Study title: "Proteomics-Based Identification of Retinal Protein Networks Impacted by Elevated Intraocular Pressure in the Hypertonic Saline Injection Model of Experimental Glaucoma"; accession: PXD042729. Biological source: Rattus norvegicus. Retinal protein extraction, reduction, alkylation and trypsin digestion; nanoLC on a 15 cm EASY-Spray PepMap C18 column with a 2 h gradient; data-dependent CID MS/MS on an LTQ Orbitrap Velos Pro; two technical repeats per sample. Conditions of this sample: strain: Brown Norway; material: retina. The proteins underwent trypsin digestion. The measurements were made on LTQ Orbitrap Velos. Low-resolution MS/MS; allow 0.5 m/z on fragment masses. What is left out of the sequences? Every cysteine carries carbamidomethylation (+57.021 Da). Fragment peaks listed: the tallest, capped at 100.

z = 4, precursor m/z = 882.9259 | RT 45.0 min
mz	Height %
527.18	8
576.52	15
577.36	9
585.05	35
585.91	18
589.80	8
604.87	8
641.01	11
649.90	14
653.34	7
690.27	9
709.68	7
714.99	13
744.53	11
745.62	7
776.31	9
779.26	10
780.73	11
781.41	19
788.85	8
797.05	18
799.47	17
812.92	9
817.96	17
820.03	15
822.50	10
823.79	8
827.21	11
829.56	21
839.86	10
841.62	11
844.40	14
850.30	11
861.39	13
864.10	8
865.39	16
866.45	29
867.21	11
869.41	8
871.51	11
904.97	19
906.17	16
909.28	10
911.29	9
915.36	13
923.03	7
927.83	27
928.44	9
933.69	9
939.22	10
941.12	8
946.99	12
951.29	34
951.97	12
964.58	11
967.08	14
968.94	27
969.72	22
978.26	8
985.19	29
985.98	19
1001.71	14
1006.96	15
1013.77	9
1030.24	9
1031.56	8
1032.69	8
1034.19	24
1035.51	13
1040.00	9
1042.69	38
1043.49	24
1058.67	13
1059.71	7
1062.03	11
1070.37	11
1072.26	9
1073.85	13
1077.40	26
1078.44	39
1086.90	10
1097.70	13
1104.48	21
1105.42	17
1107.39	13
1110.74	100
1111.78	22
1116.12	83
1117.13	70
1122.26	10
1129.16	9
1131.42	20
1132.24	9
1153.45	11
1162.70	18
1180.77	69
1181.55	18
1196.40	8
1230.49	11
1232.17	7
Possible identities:
- SIVNNGHSFNVEFDDSQDFAVLKEGPLSGSYR - 90%
Mods: none
Precursor error: +4.3 ppm
Bond coverage: 8 of 31
Species: Rattus norvegicus
Observed mass: 3527.674 Da
Annotated peaks: y7 779.26, y12++ 653.34, y16+++ 589.80, y18++ 985.19, y19++ 1042.69, y20++ 1116.12, y21++ 1180.77, b10 1070.37, b11++ or b6 585.05